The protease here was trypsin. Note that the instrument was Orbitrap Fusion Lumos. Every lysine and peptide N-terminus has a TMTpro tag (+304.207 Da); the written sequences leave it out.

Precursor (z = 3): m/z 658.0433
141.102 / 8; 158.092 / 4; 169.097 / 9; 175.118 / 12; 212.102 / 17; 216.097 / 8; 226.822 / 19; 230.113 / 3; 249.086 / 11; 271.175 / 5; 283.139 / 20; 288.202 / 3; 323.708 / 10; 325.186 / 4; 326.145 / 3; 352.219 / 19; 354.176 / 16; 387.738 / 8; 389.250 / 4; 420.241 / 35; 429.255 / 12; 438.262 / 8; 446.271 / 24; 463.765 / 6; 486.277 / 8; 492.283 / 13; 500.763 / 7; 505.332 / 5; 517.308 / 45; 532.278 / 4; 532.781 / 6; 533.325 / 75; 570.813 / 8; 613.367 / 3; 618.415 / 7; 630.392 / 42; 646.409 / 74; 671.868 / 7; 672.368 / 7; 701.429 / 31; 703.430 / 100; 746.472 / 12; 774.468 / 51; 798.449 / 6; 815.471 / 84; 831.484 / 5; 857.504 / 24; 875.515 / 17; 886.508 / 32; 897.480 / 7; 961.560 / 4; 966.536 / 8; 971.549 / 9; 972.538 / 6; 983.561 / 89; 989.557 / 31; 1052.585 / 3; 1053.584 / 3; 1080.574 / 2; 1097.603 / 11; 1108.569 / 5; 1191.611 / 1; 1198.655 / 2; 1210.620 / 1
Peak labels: 141.102 [internal PA-CO], 158.092 [y1-NH3], 169.097 [internal PA], 175.118 [y1], 212.102 [internal NP], 216.097 [internal TN], 230.113 [internal GAT], 271.175 [y2-NH3], 283.139 [internal NPA], 288.202 [y2], 354.176 [internal PANA], 389.250 [y3], 420.241 [b1], 446.271 [y4], 492.283 [y10++], 505.332 [a2], 517.308 [y5], 533.325 [b2], 613.367 [y6-NH3], 618.415 [a3], 630.392 [y6], 646.409 [b3], 701.429 [y7], 703.430 [b4], 746.472 [a5], 774.468 [b5], 798.449 [y8-NH3], 815.471 [y8], 857.504 [b6-H2O], 875.515 [b6], 886.508 [y9], 961.560 [a7], 966.536 [y10-NH3], 971.549 [b7-H2O], 972.538 [b7-NH3], 983.561 [y10], 989.557 [b7], 1080.574 [y11-NH3], 1097.603 [y11], 1198.655 [y12]
Possible identities:
- DLLGATNPANALAGTLR (0.99)
PTMs: only the fixed ones; Molecular formula: C79[13C]7H147N23[15N]2O27; Error: +0.4 ppm; Bond coverage: 16 of 16; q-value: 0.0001; Order not fixed by the main ion series: none